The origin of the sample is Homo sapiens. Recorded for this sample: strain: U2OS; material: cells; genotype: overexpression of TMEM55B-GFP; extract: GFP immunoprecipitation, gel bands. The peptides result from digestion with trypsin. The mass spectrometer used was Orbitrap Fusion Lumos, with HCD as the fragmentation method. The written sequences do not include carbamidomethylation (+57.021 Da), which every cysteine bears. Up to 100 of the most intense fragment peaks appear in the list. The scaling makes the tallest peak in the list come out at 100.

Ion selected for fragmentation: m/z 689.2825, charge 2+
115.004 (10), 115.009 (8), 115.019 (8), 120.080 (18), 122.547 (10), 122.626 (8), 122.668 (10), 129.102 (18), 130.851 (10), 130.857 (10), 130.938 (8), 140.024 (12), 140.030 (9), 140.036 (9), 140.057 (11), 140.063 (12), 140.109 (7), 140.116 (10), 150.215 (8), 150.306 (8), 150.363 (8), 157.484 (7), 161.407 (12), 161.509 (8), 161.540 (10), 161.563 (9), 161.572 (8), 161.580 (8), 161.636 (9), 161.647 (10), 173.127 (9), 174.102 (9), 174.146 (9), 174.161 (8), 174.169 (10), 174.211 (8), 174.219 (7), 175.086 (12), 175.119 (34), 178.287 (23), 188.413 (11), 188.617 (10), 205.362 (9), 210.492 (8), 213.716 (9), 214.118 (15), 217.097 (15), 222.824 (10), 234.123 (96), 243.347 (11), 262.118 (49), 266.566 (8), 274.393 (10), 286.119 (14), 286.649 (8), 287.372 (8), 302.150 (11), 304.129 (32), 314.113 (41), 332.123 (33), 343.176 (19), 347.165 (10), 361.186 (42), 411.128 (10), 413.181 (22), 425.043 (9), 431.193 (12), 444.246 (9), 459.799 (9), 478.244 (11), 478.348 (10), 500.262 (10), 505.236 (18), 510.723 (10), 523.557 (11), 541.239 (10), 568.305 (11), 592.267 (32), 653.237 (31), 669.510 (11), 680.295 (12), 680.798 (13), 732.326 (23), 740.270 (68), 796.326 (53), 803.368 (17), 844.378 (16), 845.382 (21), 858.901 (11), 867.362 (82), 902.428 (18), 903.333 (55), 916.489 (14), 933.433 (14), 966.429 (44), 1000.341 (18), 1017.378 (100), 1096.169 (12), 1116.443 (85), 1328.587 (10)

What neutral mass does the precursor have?
It is 1376.550 Da, since (m/z − 1.00728) × 2 gives that value.

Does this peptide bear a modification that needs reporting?
No modifications to list.

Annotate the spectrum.
653.237 (y5); 740.270 (y6 +S); 903.333 (y7 +Y); 1017.378 (y8 +N); 1116.443 (y9 +V); 262.118 (b2 +NF); 361.186 (b3 +V); 129.102 (y1-18); 1000.341 (y8-17); 343.176 (b3-18); 234.123 (a2); 120.080 (imm(F))

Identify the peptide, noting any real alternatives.
#1 NFVNYSGCCEK	99%